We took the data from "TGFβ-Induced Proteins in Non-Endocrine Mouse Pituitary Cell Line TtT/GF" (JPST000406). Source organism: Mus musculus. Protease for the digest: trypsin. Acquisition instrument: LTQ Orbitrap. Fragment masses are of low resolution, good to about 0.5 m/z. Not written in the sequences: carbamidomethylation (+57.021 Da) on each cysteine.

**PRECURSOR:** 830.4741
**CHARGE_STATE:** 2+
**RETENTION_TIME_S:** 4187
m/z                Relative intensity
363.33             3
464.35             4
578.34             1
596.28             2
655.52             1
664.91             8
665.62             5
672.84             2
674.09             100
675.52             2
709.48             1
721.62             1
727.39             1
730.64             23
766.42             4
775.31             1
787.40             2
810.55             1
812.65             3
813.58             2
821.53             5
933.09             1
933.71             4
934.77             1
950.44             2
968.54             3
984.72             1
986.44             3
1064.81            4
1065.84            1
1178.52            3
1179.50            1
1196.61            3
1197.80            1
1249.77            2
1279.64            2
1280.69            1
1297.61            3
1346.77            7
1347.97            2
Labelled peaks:
y13^2: 674.09
y14^2: 730.64
y13-H2O^2: 664.91
y13: 1346.77
p-H2O^2: 821.53
y4: 464.35
y9: 933.71
y10: 1064.81
y3: 363.33
b12: 1196.61
b10: 986.44
b10-H2O: 968.54
b12-H2O: 1178.52
b13: 1297.61
b13-H2O: 1279.64
y10 13C: 1065.84
b12 13C: 1197.80
y9 13C: 934.77
Candidates:
1) ISLPGQMTGTPITPLK[Label:13C(6)] (confident)
Mods: a heavy SILAC label on K16; Elemental formula: C68[13C]6H128N18O22S; Explained intensity: 82%; Bonds covered: 7 of 15; Organism: Mus musculus; Measured neutral mass: 1658.934 Da